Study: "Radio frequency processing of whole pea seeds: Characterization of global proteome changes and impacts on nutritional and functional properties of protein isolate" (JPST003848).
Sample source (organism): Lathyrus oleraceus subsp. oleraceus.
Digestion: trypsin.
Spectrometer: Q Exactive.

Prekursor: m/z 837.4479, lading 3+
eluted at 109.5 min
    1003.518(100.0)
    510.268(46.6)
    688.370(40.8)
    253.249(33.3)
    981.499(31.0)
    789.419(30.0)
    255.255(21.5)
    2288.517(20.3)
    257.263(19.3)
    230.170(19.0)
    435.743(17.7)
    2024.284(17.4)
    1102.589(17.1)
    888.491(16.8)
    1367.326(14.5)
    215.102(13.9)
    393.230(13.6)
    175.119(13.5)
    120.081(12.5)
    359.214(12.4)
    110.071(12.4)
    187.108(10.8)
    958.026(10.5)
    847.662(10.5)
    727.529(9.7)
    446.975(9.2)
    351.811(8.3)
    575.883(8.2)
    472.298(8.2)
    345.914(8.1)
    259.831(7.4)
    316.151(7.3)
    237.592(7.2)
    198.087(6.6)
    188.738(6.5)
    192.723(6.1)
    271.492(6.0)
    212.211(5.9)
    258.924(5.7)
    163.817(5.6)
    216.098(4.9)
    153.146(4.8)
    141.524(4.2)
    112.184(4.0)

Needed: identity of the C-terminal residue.
That is arginine (R).

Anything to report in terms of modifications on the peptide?
Yes. Modification(s): a TMT 6/10/11-plex tag on the N-terminus.

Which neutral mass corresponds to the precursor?
2509.322 Da, from (m/z − 1.00728) × 3.

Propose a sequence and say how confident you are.
[TMT6plex]-ELTDTVDVVNTISAVVDSFTR
Confidence: very strong

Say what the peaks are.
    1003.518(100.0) b_7
    510.268(46.6) y_4
    688.370(40.8) b_4
    253.249(33.3) none
    981.499(31.0) y_9
    789.419(30.0) b_5
    255.255(21.5) none
    2288.517(20.3) none
    257.263(19.3) none
    230.170(19.0) whole tag
    435.743(17.7) none
    2024.284(17.4) none
    1102.589(17.1) b_8
    888.491(16.8) b_6
    1367.326(14.5) none
    215.102(13.9) VD internal
    393.230(13.6) none
    175.119(13.5) y_1
    120.081(12.5) Imm-F
    359.214(12.4) b_1
    110.071(12.4) none
    187.108(10.8) VD-CO internal
    958.026(10.5) none
    847.662(10.5) none
    727.529(9.7) none
    446.975(9.2) none
    351.811(8.3) none
    575.883(8.2) none
    472.298(8.2) b_2
    345.914(8.1) none
    259.831(7.4) none
    316.151(7.3) DTV internal
    237.592(7.2) none
    198.087(6.6) NT-H2O internal
    188.738(6.5) none
    192.723(6.1) none
    271.492(6.0) none
    212.211(5.9) none
    258.924(5.7) none
    163.817(5.6) none
    216.098(4.9) NT internal
    153.146(4.8) none
    141.524(4.2) none
    112.184(4.0) none

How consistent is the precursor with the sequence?
That is an error of +4.1 ppm, since the calculated m/z is 837.4444.

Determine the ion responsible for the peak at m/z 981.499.
The peak at m/z 981.499 is y_9: the last 9 residues (SAVVDSFTR), charge 1+.

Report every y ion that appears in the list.
y1, y4 and y9.